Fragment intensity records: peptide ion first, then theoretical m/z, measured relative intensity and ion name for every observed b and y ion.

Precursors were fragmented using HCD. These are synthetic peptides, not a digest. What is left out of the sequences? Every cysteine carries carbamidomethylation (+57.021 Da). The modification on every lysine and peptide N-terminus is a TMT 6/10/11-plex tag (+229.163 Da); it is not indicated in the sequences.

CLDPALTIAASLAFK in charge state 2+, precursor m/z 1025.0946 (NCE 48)
• 376.276(230) <y_1>
• 390.201(730) <b_1>
• 503.285(200) <b_2>
• 523.344(130) <y_2>
• 594.381(90) <y_3>
• 618.312(1000) <b_3>
• 707.465(20) <y_4>
• 715.365(80) <b_4>
• 786.402(250) <b_5>
• 794.497(30) <y_5>
• 865.534(20) <y_6>
• 899.486(80) <b_6>
• 936.572(10) <y_7>
• 1000.534(50) <b_7>
• 1113.618(20) <b_8>
• 1184.655(10) <b_9>

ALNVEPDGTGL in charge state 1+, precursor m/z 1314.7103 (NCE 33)
• 301.207(220) <b_1>
• 414.291(240) <b_2>
• 528.334(580) <b_3>
• 559.272(210) <y_6>
• 627.403(460) <b_4>
• 688.315(20) <y_7>
• 756.445(1000) <b_5>
• 853.498(30) <b_6>
• 968.525(250) <b_7>
• 1025.547(40) <b_8>
• 1126.594(40) <b_9>
• 1183.616(30) <b_10>

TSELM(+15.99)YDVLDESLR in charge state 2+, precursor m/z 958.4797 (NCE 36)
• 175.119(330) <y_1>
• 288.203(50) <y_2>
• 331.218(310) <b_1>
• 375.235(260) <y_3>
• 418.250(140) <b_2>
• 504.278(1000) <y_4>
• 547.292(560) <b_3>
• 619.305(80) <y_5>
• 660.377(370) <b_4>
• 732.389(80) <y_6>
• 807.412(120) <b_5>
• 831.457(730) <y_7>
• 946.484(110) <y_8>
• 970.475(30) <b_6>
• 1085.502(150) <b_7>
• 1109.547(170) <y_9>
• 1184.571(60) <b_8>
• 1256.583(20) <y_10>
• 1297.655(20) <b_9>
• 1412.682(50) <b_10>
• 1585.741(10) <y_13>

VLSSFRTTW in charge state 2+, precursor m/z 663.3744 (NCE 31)
• 205.097(190) <y_1>
• 306.145(180) <y_2>
• 329.239(400) <b_1>
• 442.323(230) <b_2>
• 460.282(320) <b_6(2+)>
• 510.806(70) <b_7(2+)>
• 529.355(140) <b_3>
• 561.329(300) <b_8(2+)>
• 616.387(300) <b_4>
• 710.362(50) <y_5>
• 763.455(190) <b_5>
• 797.394(100) <y_6>
• 884.426(390) <y_7>
• 997.510(1000) <y_8>

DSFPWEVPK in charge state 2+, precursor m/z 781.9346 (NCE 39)
• 345.197(190) <b_1>
• 376.276(110) <y_1>
• 432.229(310) <b_2>
• 473.328(1000) <y_2>
• 572.397(140) <y_3>
• 579.298(380) <b_3>
• 676.350(50) <b_4>
• 701.440(70) <y_4>
• 862.430(70) <b_5>
• 887.519(30) <y_5>
• 984.572(140) <y_6>
• 991.472(240) <b_6>
• 1090.541(110) <b_7>
• 1131.640(10) <y_7>
• 1218.672(10) <y_8>

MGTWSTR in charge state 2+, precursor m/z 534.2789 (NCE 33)
• 175.119(1000) <y_1>
• 276.167(110) <y_2>
• 361.211(310) <b_1>
• 363.199(70) <y_3>
• 418.232(90) <b_2>
• 519.280(700) <b_3>
• 549.278(100) <y_4>
• 650.326(40) <y_5>
• 705.359(410) <b_4>
• 707.347(360) <y_6>
• 792.391(400) <b_5>
• 893.439(240) <b_6>

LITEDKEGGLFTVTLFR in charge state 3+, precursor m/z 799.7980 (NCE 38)
• 175.119(520) <y_1>
• 322.187(80) <y_2>
• 343.254(720) <b_1>
• 435.271(60) <y_3>
• 456.338(560) <b_2>
• 536.319(100) <y_4>
• 557.386(100) <b_3>
• 579.860(100) <b_6(2+)>
• 635.388(60) <y_5>
• 644.382(220) <b_7(2+)>
• 672.892(80) <b_8(2+)>
• 686.429(160) <b_4>
• 701.403(280) <b_9(2+)>
• 736.435(100) <y_6>
• 757.945(400) <b_10(2+)>
• 798.969(1000) <y_12(2+)>
• 801.456(500) <b_5>
• 831.479(300) <b_11(2+)>
• 856.483(180) <y_13(2+)>
• 882.003(300) <b_12(2+)>
• 883.504(100) <y_7>
• 921.004(80) <y_14(2+)>
• 931.537(140) <b_13(2+)>
• 971.528(280) <y_15(2+)>
• 982.061(160) <b_14(2+)>
• 996.588(40) <y_8>
• 1028.070(360) <y_16(2+)>
• 1038.603(40) <b_15(2+)>
• 1053.609(60) <y_9>
• 1110.631(240) <y_10>
• 1112.137(180) <b_16(2+)>
• 1239.673(100) <y_11>

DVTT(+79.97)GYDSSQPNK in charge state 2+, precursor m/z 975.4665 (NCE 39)
• 345.197(800) <b_1>
• 376.276(320) <y_1>
• 444.266(390) <b_2>
• 490.319(70) <y_2>
• 545.313(130) <b_3>
• 587.371(1000) <y_3>
• 715.430(70) <y_4>
• 802.462(90) <y_5>
• 889.494(220) <y_6>
• 1004.521(70) <y_7>
• 1061.439(20) <b_7>
• 1167.584(30) <y_8>
• 1224.606(80) <y_9>

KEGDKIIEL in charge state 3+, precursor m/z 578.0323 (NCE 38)
• 132.102(76) <y_1>
• 261.145(45) <y_2>
• 294.218(106) <b_1(2+)>
• 358.739(273) <b_2(2+)>
• 387.250(45) <b_3(2+)>
• 444.763(1000) <b_4(2+)>
• 508.813(30) <y_7(2+)>
• 623.392(197) <b_5(2+)>
• 679.934(212) <b_6(2+)>
• 716.471(45) <b_2>
• 736.476(136) <b_7(2+)>
• 800.997(45) <b_8(2+)>
• 844.570(258) <y_5>
• 888.519(91) <b_4>
• 959.597(45) <y_6>
• 1016.619(106) <y_7>
• 1145.661(61) <y_8>

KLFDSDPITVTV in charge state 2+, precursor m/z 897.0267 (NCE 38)
• 219.134(90) <y_2>
• 582.837(1000) <b_6(2+)>
• 587.428(20) <b_1>
• 631.363(250) <b_7(2+)>
• 687.905(160) <b_8(2+)>
• 700.512(20) <b_2>
• 738.429(60) <b_9(2+)>
• 847.581(10) <b_3>
• 962.608(40) <b_4>
• 1049.640(10) <b_5>
• 1164.667(110) <b_6>
• 1374.803(10) <b_8>

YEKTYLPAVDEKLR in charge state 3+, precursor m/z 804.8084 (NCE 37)
• 175.119(293) <y_1>
• 323.234(73) <y_3(2+)>
• 387.755(366) <y_4(2+)>
• 393.234(122) <b_1>
• 440.271(73) <b_3(2+)>
• 445.269(49) <y_5(2+)>
• 490.794(268) <b_4(2+)>
• 522.276(146) <b_2>
• 572.326(1000) <b_5(2+)>
• 578.848(390) <y_8(2+)>
• 628.868(829) <b_6(2+)>
• 635.390(73) <y_9(2+)>
• 645.461(73) <y_3>
• 677.395(49) <b_7(2+)>
• 712.913(98) <b_8(2+)>
• 762.447(49) <b_9(2+)>
• 767.446(24) <y_11(2+)>
• 774.503(317) <y_4>
• 819.961(122) <b_10(2+)>
• 879.534(24) <b_3>
• 889.530(98) <y_5>
• 946.074(98) <y_12(2+)>
• 980.582(49) <b_4>
• 1010.596(49) <y_13(2+)>
• 1059.636(73) <y_7>
• 1063.111(49) <b_12(2+)>
• 1119.653(146) <b_13(2+)>
• 1143.645(98) <b_5>
• 1156.689(585) <y_8>
• 1256.729(49) <b_6>
• 1269.773(49) <y_9>
• 1432.836(24) <y_10>

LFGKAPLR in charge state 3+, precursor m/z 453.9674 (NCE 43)
• 175.119(1000) <y_1>
• 288.203(20) <y_2>
• 343.254(340) <b_1>
• 385.256(180) <y_3>
• 435.790(60) <y_6(2+)>
• 452.805(840) <b_4(2+)>
• 456.293(100) <y_4>
• 488.323(590) <b_5(2+)>
• 490.323(110) <b_2>
• 509.324(190) <y_7(2+)>
• 536.850(30) <b_6(2+)>
• 547.344(80) <b_3>
• 870.572(20) <y_6>
• 1017.641(30) <y_7>

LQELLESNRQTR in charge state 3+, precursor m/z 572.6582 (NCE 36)
• 175.119(420) <y_1>
• 276.167(60) <y_2>
• 343.254(220) <b_1>
• 381.204(600) <y_6(2+)>
• 404.225(120) <y_3>
• 471.313(220) <b_2>
• 558.810(300) <y_9(2+)>
• 600.355(1000) <b_3>
• 623.331(70) <y_10(2+)>
• 656.875(120) <b_9(2+)>
• 687.360(290) <y_11(2+)>
• 713.440(700) <b_4>
• 720.904(60) <b_10(2+)>
• 771.428(260) <b_11(2+)>
• 826.524(270) <b_5>
• 890.444(40) <y_7>
• 955.566(210) <b_6>